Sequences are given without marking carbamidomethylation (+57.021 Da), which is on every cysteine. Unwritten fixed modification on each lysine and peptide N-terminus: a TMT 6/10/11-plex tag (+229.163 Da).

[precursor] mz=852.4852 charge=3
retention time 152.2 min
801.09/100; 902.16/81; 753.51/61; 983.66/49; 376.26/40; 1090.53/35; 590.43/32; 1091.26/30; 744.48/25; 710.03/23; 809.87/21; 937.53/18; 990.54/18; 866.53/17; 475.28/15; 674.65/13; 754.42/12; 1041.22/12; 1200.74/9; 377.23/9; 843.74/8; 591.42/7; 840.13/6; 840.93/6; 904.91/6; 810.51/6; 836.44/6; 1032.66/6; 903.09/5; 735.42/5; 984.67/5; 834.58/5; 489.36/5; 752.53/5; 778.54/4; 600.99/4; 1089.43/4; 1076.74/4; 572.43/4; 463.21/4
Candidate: FEIEIEPIFASLALYDVK, probability 0.95; else FEIEIEPLFASIALYDVK, probability 0.05
I/L variants: identical fragment masses.
Elemental formula: C117[13C]8H193N21[15N]2O33
Monoisotopic mass: 2554.4340 Da
Mass error: -0.1 ppm
Matched intensity: 81%
Backbone bonds with an ion: 10 of 17
Precursor neutral mass: 2554.434 Da
Residues whose order the peaks leave open: F1-E6, P7-I8, S11-L12
Peak identities under the best match:
m/z 376.26: y1
m/z 475.28: y2
m/z 572.43: y3-18
m/z 590.43: y3
m/z 674.65: b9(2+)
m/z 710.03: b10(2+)
m/z 744.48: b11-18(2+)
m/z 753.51: y4 or b11(2+)
m/z 801.09: b12-18(2+)
m/z 809.87: b12(2+)
m/z 836.44: b13-18(2+)
m/z 866.53: y5
m/z 902.16: b14(2+)
m/z 937.53: y6
m/z 983.66: b15(2+)
m/z 990.54: b6
m/z 1032.66: y7-18
m/z 1041.22: b16(2+)
m/z 1090.53: b17(2+) or y17(2+)
m/z 1200.74: b8

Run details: Sample from Homo sapiens. Peptides were produced with trypsin as the protease. The peptide ions were fragmented by CID; the mass spectrometer was Orbitrap Fusion. Fragment tolerance: 0.5 m/z.